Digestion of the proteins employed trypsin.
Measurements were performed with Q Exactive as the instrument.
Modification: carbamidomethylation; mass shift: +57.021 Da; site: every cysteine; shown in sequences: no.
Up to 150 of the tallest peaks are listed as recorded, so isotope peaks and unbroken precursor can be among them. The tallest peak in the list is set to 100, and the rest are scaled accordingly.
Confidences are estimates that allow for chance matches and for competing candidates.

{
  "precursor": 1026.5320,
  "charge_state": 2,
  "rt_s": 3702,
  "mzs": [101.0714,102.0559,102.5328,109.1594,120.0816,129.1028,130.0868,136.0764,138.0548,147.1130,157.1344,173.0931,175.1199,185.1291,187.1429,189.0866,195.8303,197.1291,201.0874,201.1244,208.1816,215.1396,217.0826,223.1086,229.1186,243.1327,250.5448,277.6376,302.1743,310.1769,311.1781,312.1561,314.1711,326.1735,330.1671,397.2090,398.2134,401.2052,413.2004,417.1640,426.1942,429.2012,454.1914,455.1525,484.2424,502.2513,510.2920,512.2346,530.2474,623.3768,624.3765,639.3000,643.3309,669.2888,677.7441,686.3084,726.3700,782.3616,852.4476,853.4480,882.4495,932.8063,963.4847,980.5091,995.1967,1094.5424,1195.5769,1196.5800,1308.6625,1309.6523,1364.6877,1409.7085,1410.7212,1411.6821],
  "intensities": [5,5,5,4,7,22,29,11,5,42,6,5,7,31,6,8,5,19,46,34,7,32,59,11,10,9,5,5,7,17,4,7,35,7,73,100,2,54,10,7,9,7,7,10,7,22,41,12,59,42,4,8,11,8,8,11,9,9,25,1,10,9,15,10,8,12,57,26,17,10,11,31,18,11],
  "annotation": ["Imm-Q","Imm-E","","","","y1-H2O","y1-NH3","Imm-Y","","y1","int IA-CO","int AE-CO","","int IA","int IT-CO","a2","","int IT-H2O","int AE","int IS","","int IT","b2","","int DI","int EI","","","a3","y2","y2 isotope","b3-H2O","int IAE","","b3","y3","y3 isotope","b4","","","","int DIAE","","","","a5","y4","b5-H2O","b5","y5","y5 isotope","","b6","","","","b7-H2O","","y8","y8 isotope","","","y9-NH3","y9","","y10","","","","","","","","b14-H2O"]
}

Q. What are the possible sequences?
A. TDIAEITLTNQGGDIISYK - very high

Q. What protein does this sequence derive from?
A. Membrane protein insertase YidC (yidC, A0AA87TFL3, Treponema medium), residues 83 to 101.